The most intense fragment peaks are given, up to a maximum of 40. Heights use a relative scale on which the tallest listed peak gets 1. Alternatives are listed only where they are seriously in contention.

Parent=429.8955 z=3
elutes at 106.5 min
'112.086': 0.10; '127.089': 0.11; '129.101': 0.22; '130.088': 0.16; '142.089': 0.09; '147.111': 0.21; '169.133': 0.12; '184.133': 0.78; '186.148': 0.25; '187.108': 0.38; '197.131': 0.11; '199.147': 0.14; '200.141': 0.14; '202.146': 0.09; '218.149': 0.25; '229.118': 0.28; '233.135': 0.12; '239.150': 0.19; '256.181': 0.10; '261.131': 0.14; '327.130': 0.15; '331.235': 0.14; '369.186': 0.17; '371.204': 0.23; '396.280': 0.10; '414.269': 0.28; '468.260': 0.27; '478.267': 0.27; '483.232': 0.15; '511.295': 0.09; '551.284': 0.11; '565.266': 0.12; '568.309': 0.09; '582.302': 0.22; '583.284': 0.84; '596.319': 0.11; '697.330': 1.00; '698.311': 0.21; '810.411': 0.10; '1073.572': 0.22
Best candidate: DVRPDNIM[+15.9949]IAK
Match probability: 99%
Runners-up: none
PTMs: oxidation on M8
Molecular formula: C54H94N16O18S
Calculated monoisotopic mass: 1286.6653 Da
Mass error: -0.5 ppm
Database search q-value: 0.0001
Residues whose order the peaks leave open: D1-V2
Interpreted peaks:
mz,ion
112.086,imm(R-NH3)
129.101,y1-H2O
130.088,y1-NH3
147.111,y1
187.108,a2
200.141,y2-H2O
218.149,y2
327.130,internal PDN
331.235,y3
369.186,internal RPD
371.204,b3
414.269,y4-CH4SO
468.260,b4
478.267,y4
483.232,internal RPDN
565.266,b5-H2O
583.284,b5
697.330,b6
810.411,b7
1073.572,y9

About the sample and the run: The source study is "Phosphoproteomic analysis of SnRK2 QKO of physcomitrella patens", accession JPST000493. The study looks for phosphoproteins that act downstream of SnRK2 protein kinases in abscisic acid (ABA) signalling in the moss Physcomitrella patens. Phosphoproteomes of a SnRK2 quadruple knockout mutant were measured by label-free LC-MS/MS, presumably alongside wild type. The sample: organism: Physcomitrella patens. The digestion used trypsin. Source instrument: TripleTOF 5600.